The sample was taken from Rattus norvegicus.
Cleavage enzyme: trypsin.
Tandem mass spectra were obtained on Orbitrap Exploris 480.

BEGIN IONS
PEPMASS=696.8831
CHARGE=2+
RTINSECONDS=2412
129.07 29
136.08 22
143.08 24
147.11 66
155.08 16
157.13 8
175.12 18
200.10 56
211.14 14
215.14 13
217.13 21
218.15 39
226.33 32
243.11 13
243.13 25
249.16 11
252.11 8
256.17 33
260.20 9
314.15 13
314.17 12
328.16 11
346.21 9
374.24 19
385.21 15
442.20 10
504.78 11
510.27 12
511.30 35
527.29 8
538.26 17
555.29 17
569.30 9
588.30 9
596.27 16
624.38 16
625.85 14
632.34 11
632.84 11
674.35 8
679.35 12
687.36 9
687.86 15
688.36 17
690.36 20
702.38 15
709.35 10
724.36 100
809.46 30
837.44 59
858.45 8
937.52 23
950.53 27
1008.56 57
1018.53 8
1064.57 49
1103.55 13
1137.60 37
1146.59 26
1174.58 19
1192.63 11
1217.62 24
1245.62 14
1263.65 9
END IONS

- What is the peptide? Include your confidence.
  AALEAQNALHNIK (prob. 99%)

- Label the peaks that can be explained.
  143.08	b2
147.11	y1
256.17	b3
260.20	y2
314.15	int(AQN)
314.17	int(ALE)
374.24	y3
385.21	b4
504.78	y9²⁺
510.27	b10²⁺
511.30	y4
569.30	y10²⁺
624.38	y5
625.85	y11²⁺
809.46	y7
937.52	y8
1008.56	y9
1137.60	y10

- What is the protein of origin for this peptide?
  CUGBP Elav-like family member 2 (Celf2, Q792H5), residues 95 to 107.

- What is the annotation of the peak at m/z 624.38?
  m/z 624.38: y5, the last 5 residues (LHNIK), charge 1+.